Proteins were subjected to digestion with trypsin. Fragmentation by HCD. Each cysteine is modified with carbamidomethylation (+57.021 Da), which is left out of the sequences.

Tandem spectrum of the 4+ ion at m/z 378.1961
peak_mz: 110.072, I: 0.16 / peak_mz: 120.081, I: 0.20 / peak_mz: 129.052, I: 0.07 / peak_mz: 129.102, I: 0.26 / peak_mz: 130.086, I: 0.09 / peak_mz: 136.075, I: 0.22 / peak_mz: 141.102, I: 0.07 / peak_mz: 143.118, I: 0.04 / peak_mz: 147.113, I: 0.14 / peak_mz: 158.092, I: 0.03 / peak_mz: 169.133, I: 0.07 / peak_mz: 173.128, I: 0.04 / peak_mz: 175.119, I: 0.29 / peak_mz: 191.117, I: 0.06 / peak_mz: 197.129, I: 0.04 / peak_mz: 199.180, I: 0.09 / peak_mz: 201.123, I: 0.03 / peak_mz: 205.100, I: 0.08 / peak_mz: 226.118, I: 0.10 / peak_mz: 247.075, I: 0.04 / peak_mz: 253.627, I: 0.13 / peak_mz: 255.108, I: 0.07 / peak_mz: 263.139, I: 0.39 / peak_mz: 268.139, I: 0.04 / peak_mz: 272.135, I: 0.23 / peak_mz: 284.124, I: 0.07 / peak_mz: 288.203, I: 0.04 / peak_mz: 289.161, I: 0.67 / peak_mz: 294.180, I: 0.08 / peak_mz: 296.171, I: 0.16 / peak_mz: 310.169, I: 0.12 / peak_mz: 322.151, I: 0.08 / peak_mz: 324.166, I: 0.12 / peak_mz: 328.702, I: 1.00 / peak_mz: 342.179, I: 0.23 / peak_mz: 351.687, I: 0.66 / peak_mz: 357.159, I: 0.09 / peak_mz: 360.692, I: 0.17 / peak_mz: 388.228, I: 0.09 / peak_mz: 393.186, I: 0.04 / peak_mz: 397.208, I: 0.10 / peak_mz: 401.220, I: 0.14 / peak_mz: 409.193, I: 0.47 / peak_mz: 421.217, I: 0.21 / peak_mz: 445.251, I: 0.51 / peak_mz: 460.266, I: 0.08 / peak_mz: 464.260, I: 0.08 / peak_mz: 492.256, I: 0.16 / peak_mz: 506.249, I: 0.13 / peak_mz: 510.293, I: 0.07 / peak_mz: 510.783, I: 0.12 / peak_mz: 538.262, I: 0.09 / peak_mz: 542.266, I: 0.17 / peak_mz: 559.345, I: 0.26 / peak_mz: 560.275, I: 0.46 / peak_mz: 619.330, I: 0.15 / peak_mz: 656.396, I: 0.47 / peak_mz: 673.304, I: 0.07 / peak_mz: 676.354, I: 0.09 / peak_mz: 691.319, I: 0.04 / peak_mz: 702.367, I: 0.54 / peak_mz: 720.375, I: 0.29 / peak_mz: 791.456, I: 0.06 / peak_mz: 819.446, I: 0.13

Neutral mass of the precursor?
Multiplying (m/z − 1.00728) by 4 gives a neutral mass of 1508.755 Da.

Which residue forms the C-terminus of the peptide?
Arginine, R.

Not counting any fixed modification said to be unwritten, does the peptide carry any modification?
The answer is no.

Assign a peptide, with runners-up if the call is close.
RHDPLTVMDGVNR
Confidence: very strong, 99%
Runners-up: -

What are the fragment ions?
175.119 y1 | 289.161 y2 | 388.228 y3 | 445.251 y4 | 560.275 y5 | 691.319 y6 | 409.193 b3 | 205.100 b3^2 | 506.249 b4 | 253.627 b4^2 | 619.330 b5 | 310.169 b5^2 | 720.375 b6 | 360.692 b6^2 | 819.446 b7 | 158.092 y1-NH3 | 272.135 y2-NH3 | 542.266 y5-H2O | 673.304 y6-H2O | 702.367 b6-H2O | 351.687 b6-H2O^2 | 401.220 b7-H2O^2 | 791.456 a7 | 173.128 int. TV-CO | 201.123 int. TV | 247.075 int. MD | 110.072 Imm-H

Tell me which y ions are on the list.
y1, y2, y3, y4, y5 and y6.

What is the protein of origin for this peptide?
E3 ubiquitin-protein ligase HERC2 (HERC2, O95714), residues 3651 to 3663.